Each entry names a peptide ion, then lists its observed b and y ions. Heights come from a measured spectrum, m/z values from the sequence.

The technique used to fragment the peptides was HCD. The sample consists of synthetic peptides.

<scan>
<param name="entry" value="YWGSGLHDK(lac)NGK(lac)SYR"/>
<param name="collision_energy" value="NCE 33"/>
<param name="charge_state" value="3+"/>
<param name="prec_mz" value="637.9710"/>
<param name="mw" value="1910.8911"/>
<ms2>
  <pt productMz="175.119" h="28" assignment="y1+"/>
  <pt productMz="338.182" h="47" assignment="y2+"/>
  <pt productMz="350.150" h="8" assignment="b2+"/>
  <pt productMz="425.214" h="9" assignment="y3+"/>
  <pt productMz="556.273" h="7" assignment="y8++"/>
  <pt productMz="624.802" h="44" assignment="y9++"/>
  <pt productMz="681.344" h="3" assignment="y10++"/>
  <pt productMz="682.352" h="12" assignment="y5+"/>
  <pt productMz="709.855" h="8" assignment="y11++"/>
  <pt productMz="753.371" h="8" assignment="y12++"/>
  <pt productMz="781.882" h="100" assignment="y13++"/>
  <pt productMz="796.395" h="18" assignment="y6+"/>
  <pt productMz="874.921" h="33" assignment="y14++"/>
  <pt productMz="996.511" h="22" assignment="y7+"/>
  <pt productMz="1111.538" h="47" assignment="y8+"/>
  <pt productMz="1248.597" h="17" assignment="y9+"/>
</ms2>
</scan>

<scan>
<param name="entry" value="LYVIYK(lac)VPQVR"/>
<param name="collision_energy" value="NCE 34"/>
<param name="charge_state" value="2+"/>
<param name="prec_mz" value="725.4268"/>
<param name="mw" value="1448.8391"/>
<ms2>
  <pt productMz="175.119" h="33" assignment="y1+"/>
  <pt productMz="274.187" h="6" assignment="y2+"/>
  <pt productMz="277.155" h="100" assignment="b2+"/>
  <pt productMz="376.223" h="39" assignment="b3+"/>
  <pt productMz="481.277" h="4" assignment="y7++"/>
  <pt productMz="489.307" h="3" assignment="b4+"/>
  <pt productMz="499.299" h="79" assignment="y4+"/>
  <pt productMz="598.367" h="40" assignment="y5+"/>
  <pt productMz="798.483" h="48" assignment="y6+"/>
  <pt productMz="961.547" h="96" assignment="y7+"/>
  <pt productMz="1074.631" h="67" assignment="y8+"/>
  <pt productMz="1173.699" h="34" assignment="y9+"/>
</ms2>
</scan>

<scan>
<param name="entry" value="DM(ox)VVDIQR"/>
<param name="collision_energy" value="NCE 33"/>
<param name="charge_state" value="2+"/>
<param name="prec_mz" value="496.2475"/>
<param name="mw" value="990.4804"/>
<ms2>
  <pt productMz="175.119" h="100" assignment="y1+"/>
  <pt productMz="263.070" h="37" assignment="b2+"/>
  <pt productMz="303.178" h="18" assignment="y2+"/>
  <pt productMz="362.138" h="7" assignment="b3+"/>
  <pt productMz="416.262" h="25" assignment="y3+"/>
  <pt productMz="531.289" h="33" assignment="y4+"/>
  <pt productMz="630.357" h="46" assignment="y5+"/>
  <pt productMz="729.425" h="40" assignment="y6+"/>
</ms2>
</scan>

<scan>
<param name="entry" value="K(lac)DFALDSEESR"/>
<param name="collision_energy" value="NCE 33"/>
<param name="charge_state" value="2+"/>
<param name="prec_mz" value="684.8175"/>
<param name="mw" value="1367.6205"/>
<ms2>
  <pt productMz="175.119" h="26" assignment="y1+"/>
  <pt productMz="262.151" h="23" assignment="y2+"/>
  <pt productMz="316.150" h="73" assignment="b2+"/>
  <pt productMz="391.194" h="11" assignment="y3+"/>
  <pt productMz="463.219" h="63" assignment="b3+"/>
  <pt productMz="520.236" h="5" assignment="y4+"/>
  <pt productMz="534.256" h="14" assignment="b4+"/>
  <pt productMz="607.268" h="59" assignment="y5+"/>
  <pt productMz="647.340" h="14" assignment="b5+"/>
  <pt productMz="722.295" h="76" assignment="y6+"/>
  <pt productMz="762.367" h="2" assignment="b6+"/>
  <pt productMz="835.379" h="85" assignment="y7+"/>
  <pt productMz="906.416" h="75" assignment="y8+"/>
  <pt productMz="1053.485" h="100" assignment="y9+"/>
  <pt productMz="1168.512" h="52" assignment="y10+"/>
</ms2>
</scan>

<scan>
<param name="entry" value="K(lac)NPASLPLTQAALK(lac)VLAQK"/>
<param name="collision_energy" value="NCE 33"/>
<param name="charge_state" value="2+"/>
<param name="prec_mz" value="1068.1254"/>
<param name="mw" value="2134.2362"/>
<ms2>
  <pt productMz="147.113" h="10" assignment="y1+"/>
  <pt productMz="275.171" h="7" assignment="y2+"/>
  <pt productMz="315.166" h="70" assignment="b2+"/>
  <pt productMz="346.208" h="13" assignment="y3+"/>
  <pt productMz="412.219" h="14" assignment="b3+"/>
  <pt productMz="459.293" h="14" assignment="y4+"/>
  <pt productMz="483.256" h="17" assignment="b4+"/>
  <pt productMz="558.361" h="13" assignment="y5+"/>
  <pt productMz="570.288" h="9" assignment="b5+"/>
  <pt productMz="597.330" h="3" assignment="b11++"/>
  <pt productMz="683.372" h="12" assignment="b6+"/>
  <pt productMz="726.943" h="8" assignment="y13++"/>
  <pt productMz="758.477" h="17" assignment="y6+"/>
  <pt productMz="871.561" h="8" assignment="y7+"/>
  <pt productMz="895.525" h="22" assignment="b16++"/>
  <pt productMz="911.046" h="6" assignment="y17++"/>
  <pt productMz="942.598" h="15" assignment="y8+"/>
  <pt productMz="1013.635" h="14" assignment="y9+"/>
  <pt productMz="1141.694" h="11" assignment="y10+"/>
  <pt productMz="1242.742" h="12" assignment="y11+"/>
  <pt productMz="1355.826" h="4" assignment="y12+"/>
  <pt productMz="1452.878" h="100" assignment="y13+"/>
  <pt productMz="1565.963" h="9" assignment="y14+"/>
  <pt productMz="1652.995" h="8" assignment="y15+"/>
  <pt productMz="1821.084" h="6" assignment="y17+"/>
</ms2>
</scan>

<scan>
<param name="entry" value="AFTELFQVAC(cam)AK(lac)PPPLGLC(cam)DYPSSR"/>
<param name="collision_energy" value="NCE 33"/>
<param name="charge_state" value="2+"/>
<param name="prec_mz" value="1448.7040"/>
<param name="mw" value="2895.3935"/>
<ms2>
  <pt productMz="175.119" h="16" assignment="y1+"/>
  <pt productMz="219.113" h="9" assignment="b2+"/>
  <pt productMz="446.236" h="48" assignment="y4+"/>
  <pt productMz="449.203" h="17" assignment="b4+"/>
  <pt productMz="562.287" h="25" assignment="b5+"/>
  <pt productMz="609.299" h="100" assignment="y5+"/>
  <pt productMz="709.356" h="11" assignment="b6+"/>
  <pt productMz="719.855" h="14" assignment="b12++"/>
  <pt productMz="837.414" h="11" assignment="b7+"/>
  <pt productMz="936.483" h="12" assignment="b8+"/>
</ms2>
</scan>

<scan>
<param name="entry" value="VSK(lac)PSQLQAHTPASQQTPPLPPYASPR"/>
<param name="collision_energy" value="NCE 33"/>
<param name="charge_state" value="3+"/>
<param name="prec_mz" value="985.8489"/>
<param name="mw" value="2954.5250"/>
<ms2>
  <pt productMz="175.119" h="8" assignment="y1+"/>
  <pt productMz="272.172" h="5" assignment="y2+"/>
  <pt productMz="359.204" h="7" assignment="y3+"/>
  <pt productMz="387.224" h="4" assignment="b3+"/>
  <pt productMz="394.208" h="31" assignment="y7++"/>
  <pt productMz="430.241" h="3" assignment="y4+"/>
  <pt productMz="547.803" h="61" assignment="y10++"/>
  <pt productMz="690.357" h="9" assignment="y6+"/>
  <pt productMz="787.410" h="58" assignment="y7+"/>
  <pt productMz="900.494" h="5" assignment="y8+"/>
  <pt productMz="997.547" h="27" assignment="y9+"/>
  <pt productMz="1094.599" h="100" assignment="y10+"/>
  <pt productMz="1148.606" h="6" assignment="b10+"/>
  <pt productMz="1195.647" h="17" assignment="y11+"/>
  <pt productMz="1249.654" h="8" assignment="b11+"/>
  <pt productMz="1263.653" h="4" assignment="b23++"/>
  <pt productMz="1285.161" h="17" assignment="y24++"/>
  <pt productMz="1323.706" h="5" assignment="y12+"/>
  <pt productMz="1346.706" h="4" assignment="b12+"/>
  <pt productMz="1417.743" h="3" assignment="b13+"/>
  <pt productMz="1706.886" h="8" assignment="y16+"/>
  <pt productMz="1807.934" h="4" assignment="y17+"/>
</ms2>
</scan>

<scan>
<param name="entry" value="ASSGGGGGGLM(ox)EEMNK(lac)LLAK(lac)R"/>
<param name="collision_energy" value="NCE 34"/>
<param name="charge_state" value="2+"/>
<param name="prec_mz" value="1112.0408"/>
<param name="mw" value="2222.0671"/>
<ms2>
  <pt productMz="175.119" h="100" assignment="y1+"/>
  <pt productMz="375.235" h="2" assignment="y2+"/>
  <pt productMz="446.272" h="6" assignment="y3+"/>
  <pt productMz="559.356" h="5" assignment="y4+"/>
  <pt productMz="672.440" h="2" assignment="y5+"/>
  <pt productMz="872.556" h="2" assignment="y6+"/>
  <pt productMz="986.599" h="3" assignment="y7+"/>
  <pt productMz="1076.522" h="12" assignment="y20++"/>
  <pt productMz="1117.640" h="3" assignment="y8+"/>
  <pt productMz="1635.844" h="3" assignment="y12+"/>
</ms2>
</scan>

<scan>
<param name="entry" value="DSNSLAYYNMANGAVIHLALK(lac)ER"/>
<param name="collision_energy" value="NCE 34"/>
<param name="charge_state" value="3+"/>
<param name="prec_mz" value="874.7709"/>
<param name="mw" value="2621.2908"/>
<ms2>
  <pt productMz="175.119" h="63" assignment="y1+"/>
  <pt productMz="203.066" h="16" assignment="b2+"/>
  <pt productMz="304.162" h="10" assignment="y2+"/>
  <pt productMz="317.109" h="14" assignment="b3+"/>
  <pt productMz="404.141" h="45" assignment="b4+"/>
  <pt productMz="469.775" h="10" assignment="y7++"/>
  <pt productMz="504.278" h="22" assignment="y3+"/>
  <pt productMz="517.225" h="8" assignment="b5+"/>
  <pt productMz="526.317" h="5" assignment="y8++"/>
  <pt productMz="575.851" h="3" assignment="y9++"/>
  <pt productMz="588.262" h="12" assignment="b6+"/>
  <pt productMz="611.369" h="3" assignment="y10++"/>
  <pt productMz="617.362" h="19" assignment="y4+"/>
  <pt productMz="639.880" h="7" assignment="y11++"/>
  <pt productMz="688.399" h="57" assignment="y5+"/>
  <pt productMz="696.902" h="16" assignment="y12++"/>
  <pt productMz="732.420" h="25" assignment="y13++"/>
  <pt productMz="751.326" h="4" assignment="b7+"/>
  <pt productMz="797.940" h="20" assignment="y14++"/>
  <pt productMz="801.483" h="53" assignment="y6+"/>
  <pt productMz="854.962" h="24" assignment="y15++"/>
  <pt productMz="936.493" h="28" assignment="y16++"/>
  <pt productMz="938.542" h="98" assignment="y7+"/>
  <pt productMz="1018.025" h="25" assignment="y17++"/>
  <pt productMz="1051.626" h="93" assignment="y8+"/>
  <pt productMz="1053.544" h="23" assignment="y18++"/>
  <pt productMz="1110.086" h="4" assignment="y19++"/>
  <pt productMz="1150.694" h="52" assignment="y9+"/>
  <pt productMz="1153.602" h="100" assignment="y20++"/>
  <pt productMz="1221.731" h="20" assignment="y10+"/>
  <pt productMz="1278.753" h="47" assignment="y11+"/>
  <pt productMz="1392.796" h="60" assignment="y12+"/>
  <pt productMz="1463.833" h="47" assignment="y13+"/>
  <pt productMz="1594.873" h="11" assignment="y14+"/>
  <pt productMz="1708.916" h="7" assignment="y15+"/>
</ms2>
</scan>

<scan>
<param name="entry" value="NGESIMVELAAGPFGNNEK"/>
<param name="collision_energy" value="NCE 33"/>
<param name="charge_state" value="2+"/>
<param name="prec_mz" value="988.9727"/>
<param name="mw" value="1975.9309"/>
<ms2>
  <pt productMz="147.113" h="100" assignment="y1+"/>
  <pt productMz="172.072" h="11" assignment="b2+"/>
  <pt productMz="301.114" h="16" assignment="b3+"/>
  <pt productMz="501.230" h="15" assignment="b5+"/>
  <pt productMz="795.403" h="17" assignment="y15++"/>
  <pt productMz="805.384" h="14" assignment="y7+"/>
  <pt productMz="862.405" h="24" assignment="y8+"/>
  <pt productMz="933.442" h="24" assignment="y9+"/>
  <pt productMz="1004.480" h="16" assignment="y10+"/>
  <pt productMz="1117.564" h="14" assignment="y11+"/>
  <pt productMz="1246.606" h="14" assignment="y12+"/>
  <pt productMz="1476.715" h="17" assignment="y14+"/>
</ms2>
</scan>